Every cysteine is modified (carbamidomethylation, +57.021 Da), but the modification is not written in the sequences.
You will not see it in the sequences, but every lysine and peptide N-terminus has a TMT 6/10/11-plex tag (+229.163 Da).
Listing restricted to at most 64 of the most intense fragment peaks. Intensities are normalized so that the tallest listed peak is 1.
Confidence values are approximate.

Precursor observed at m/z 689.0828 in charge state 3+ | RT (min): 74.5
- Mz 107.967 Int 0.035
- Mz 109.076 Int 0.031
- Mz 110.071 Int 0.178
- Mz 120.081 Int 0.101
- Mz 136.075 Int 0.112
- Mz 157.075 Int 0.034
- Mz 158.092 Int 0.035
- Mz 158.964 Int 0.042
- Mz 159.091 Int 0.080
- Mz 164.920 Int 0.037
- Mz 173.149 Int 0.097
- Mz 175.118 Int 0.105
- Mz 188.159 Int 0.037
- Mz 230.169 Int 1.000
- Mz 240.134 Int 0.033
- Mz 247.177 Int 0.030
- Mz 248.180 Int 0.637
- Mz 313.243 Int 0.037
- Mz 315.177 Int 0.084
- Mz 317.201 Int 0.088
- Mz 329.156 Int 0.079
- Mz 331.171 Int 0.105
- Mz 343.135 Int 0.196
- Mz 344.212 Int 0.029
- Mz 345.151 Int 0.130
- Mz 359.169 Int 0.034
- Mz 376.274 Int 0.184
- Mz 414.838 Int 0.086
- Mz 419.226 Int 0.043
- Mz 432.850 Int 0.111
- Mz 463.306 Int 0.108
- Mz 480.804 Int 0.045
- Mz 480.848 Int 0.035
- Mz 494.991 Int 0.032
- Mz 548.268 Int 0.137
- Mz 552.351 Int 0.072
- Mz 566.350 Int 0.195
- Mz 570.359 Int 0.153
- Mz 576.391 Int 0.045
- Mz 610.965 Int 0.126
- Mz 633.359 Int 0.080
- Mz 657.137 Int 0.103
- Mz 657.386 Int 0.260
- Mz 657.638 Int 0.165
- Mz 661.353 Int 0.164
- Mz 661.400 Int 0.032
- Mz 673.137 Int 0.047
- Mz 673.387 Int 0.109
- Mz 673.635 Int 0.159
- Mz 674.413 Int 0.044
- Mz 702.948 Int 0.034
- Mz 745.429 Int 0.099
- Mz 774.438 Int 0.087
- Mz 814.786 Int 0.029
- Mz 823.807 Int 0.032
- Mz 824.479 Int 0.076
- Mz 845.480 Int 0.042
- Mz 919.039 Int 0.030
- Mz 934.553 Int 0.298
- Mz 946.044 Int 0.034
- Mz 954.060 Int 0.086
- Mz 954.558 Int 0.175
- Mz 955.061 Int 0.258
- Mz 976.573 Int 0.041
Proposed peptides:
* GCTIIKPFNLSK (99%)
Chemical formula: C86[13C]12H164N19[15N]3O23S
Monoisotopic mass: 2064.2374 Da
Precursor mass error: -5.2 ppm
Share of listed intensity explained: 36%
Backbone bonds with an ion: 7 of 11
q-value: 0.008
From protein: Targeting protein for Xklp2 (Tpx2, A2APB8)
Precursor neutral mass: 2064.227 Da
Residues whose order the peaks leave open: G1-T3, P7-N9
Assigned peaks: 230.169 cleaved tag | 934.553 y(6) | 566.350 b(6)^2 | 376.274 y(1) | 661.353 b(4) | 548.268 b(3) | 463.306 y(2) | 120.081 imm(F) | 745.429 b(9)^2 | 774.438 b(5) | 633.359 a(4) | 576.391 y(3) | 419.226 a(2) | 845.480 b(11)^2 | 702.948 y(8)^2 | 359.169 internal PFN

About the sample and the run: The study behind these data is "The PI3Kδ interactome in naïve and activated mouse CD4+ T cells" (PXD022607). The biological source of the sample is Mus musculus. The digesting enzyme was trypsin. Note that the data were acquired on Q Exactive Plus with HCD fragmentation.